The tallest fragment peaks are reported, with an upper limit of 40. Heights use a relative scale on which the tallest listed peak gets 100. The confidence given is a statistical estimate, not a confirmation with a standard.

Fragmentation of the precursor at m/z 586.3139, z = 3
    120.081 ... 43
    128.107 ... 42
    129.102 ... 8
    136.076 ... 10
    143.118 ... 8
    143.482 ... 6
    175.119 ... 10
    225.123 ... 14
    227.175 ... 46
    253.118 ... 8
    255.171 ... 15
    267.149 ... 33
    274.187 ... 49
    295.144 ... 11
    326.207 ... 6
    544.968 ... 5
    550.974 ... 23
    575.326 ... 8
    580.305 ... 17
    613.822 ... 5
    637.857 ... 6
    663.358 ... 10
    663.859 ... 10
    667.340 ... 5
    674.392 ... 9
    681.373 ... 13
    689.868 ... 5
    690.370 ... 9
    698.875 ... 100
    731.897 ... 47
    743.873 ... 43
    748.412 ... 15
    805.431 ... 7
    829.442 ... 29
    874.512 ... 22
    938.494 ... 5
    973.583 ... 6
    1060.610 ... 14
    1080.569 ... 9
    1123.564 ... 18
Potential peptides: {"FFTSDVSVSLVK(cam)NTR": "leaning"}
Fragment ions:
120.081 → immonium F
175.119 → y1
267.149 → a2
295.144 → b2
575.326 → y4
580.305 → parent-H2O 3+
637.857 → y11 2+
674.392 → y5
681.373 → y12 2+
731.897 → y13 2+
805.431 → y14 2+
874.512 → y7
973.583 → y8
1060.610 → y9

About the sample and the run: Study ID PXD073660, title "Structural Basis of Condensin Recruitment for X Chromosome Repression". Source organism: Caenorhabditis elegans. The sample: treatment: BS3 cross-linking; dose: 0.5 mM BS3; extract: in-gel trypsin digest of cross-linked bands. Proteins were cut into peptides with trypsin. Instrument | Orbitrap Ascend.